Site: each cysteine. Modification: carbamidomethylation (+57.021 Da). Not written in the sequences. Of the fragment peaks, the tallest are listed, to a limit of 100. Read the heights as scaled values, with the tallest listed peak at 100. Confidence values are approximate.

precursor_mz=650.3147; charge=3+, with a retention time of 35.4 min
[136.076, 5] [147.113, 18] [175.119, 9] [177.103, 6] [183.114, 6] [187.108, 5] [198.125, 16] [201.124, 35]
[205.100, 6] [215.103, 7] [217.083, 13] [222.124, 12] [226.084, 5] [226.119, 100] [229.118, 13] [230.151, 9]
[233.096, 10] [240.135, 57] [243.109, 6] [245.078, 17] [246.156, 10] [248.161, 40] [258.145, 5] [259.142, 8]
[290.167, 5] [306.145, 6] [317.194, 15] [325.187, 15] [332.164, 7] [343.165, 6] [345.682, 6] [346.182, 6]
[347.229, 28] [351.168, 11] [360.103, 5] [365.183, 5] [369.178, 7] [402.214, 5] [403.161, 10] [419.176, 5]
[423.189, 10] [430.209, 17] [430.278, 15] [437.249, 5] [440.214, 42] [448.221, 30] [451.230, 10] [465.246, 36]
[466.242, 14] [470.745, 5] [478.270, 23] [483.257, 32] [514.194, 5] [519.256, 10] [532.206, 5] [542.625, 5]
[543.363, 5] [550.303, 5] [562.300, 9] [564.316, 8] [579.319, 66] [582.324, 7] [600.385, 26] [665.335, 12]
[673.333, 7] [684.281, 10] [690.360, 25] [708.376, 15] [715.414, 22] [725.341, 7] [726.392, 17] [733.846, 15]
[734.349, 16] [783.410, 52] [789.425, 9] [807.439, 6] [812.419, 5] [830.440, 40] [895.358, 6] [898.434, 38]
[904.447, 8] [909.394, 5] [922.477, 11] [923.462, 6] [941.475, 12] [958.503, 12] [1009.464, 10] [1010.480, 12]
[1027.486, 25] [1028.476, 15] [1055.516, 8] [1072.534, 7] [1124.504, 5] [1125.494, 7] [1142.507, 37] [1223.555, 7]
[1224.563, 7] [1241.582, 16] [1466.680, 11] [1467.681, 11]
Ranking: {"EKPQPQVDEDGFTMVTK": "confident"}
Theoretical neutral mass: 1947.9248 Da | Share of listed intensity explained: 68% | Cleavages seen: 13 of 16 | Source protein: Pre-rRNA-processing protein TSR2 (FUG_LOCUS55353, A0A4U9EFD7) | Location: 213-229 | Species: Gibberella zeae | Residues whose order the peaks leave open: E1-K2, P3-Q4, P5-Q6
Peak assignments:
m/z 147.11: y1
m/z 248.16: y2
m/z 347.23: y3
m/z 478.27: y4
m/z 579.32: y5
m/z 290.17: y5^2
m/z 726.39: y6
m/z 783.41: y7
m/z 898.43: y8
m/z 1027.49: y9
m/z 1142.51: y10
m/z 1241.58: y11
m/z 1466.68: y13
m/z 733.85: y13^2
m/z 258.15: b2
m/z 483.26: b4
m/z 708.38: b6
m/z 807.44: b7
m/z 922.48: b8
m/z 1223.56: b11
m/z 1009.46: y9-18
m/z 1124.50: y10-18
m/z 1125.49: y10-17
m/z 1224.56: y11-17
m/z 725.34: y13-17^2
m/z 240.14: b2-18
m/z 465.25: b4-18
m/z 562.30: b5-18
m/z 690.36: b6-18
m/z 345.68: b6-18^2
m/z 789.43: b7-18
m/z 904.45: b8-18
m/z 230.15: a2
m/z 177.10: int. GF-28
m/z 183.11: int. VT-18
m/z 187.11: int. VD-28
m/z 198.13: int. PQ-28
m/z 201.12: int. VT
m/z 205.10: int. GF
m/z 215.10: int. VD
m/z 217.08: int. DE-28
m/z 226.12: int. PQ
m/z 233.10: int. TM
m/z 245.08: int. DE
m/z 306.15: int. GFT
m/z 325.19: int. PQV
m/z 332.16: int. TMV
m/z 343.17: int. QVD
m/z 360.10: int. DED
m/z 440.21: int. PQVD
m/z 451.23: int. PQPQ
m/z 550.30: int. PQPQV
m/z 684.28: int. PQVDED
m/z 734.35: y13^2+i
m/z 1467.68: y13+i

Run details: The analysed material came from Fusarium graminearum. Conditions of this sample: extract: stress granule-enriched fraction. Digestion of the proteins employed trypsin. Mass spectrometer: Q Exactive.